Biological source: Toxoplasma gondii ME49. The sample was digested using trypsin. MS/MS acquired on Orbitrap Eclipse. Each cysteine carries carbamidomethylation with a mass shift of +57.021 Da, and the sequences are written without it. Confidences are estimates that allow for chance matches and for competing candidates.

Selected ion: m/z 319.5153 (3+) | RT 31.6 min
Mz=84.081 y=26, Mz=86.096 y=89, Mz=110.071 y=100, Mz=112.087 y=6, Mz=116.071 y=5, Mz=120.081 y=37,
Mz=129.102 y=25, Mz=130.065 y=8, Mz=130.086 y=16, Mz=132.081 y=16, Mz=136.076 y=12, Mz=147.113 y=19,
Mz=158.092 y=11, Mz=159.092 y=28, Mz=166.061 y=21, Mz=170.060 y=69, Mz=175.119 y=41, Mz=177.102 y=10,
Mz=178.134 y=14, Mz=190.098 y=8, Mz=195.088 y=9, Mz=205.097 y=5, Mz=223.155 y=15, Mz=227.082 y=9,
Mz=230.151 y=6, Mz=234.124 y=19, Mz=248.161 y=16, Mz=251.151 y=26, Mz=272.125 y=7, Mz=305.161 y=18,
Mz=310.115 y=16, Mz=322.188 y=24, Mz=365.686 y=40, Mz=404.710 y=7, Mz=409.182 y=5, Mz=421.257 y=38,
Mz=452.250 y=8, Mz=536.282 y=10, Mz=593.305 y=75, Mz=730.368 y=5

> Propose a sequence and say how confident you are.
LLHGDVFR
Posterior probability: 99%

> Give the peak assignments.
175.119 is y1; 322.188 is y2; 593.305 is y5; 730.368 is y6; 365.686 is y6^2+; 421.257 is b4; 536.282 is b5; 158.092 is y1-NH3; 305.161 is y2-NH3; 195.088 is internal-HG; 223.155 is internal-LH-CO; 251.151 is internal-LH; 272.125 is internal-GDV; 310.115 is internal-HGD; 409.182 is internal-HGDV; 86.096 is imm L/I; 110.071 is imm H; 112.087 is imm R-NH3; 120.081 is imm F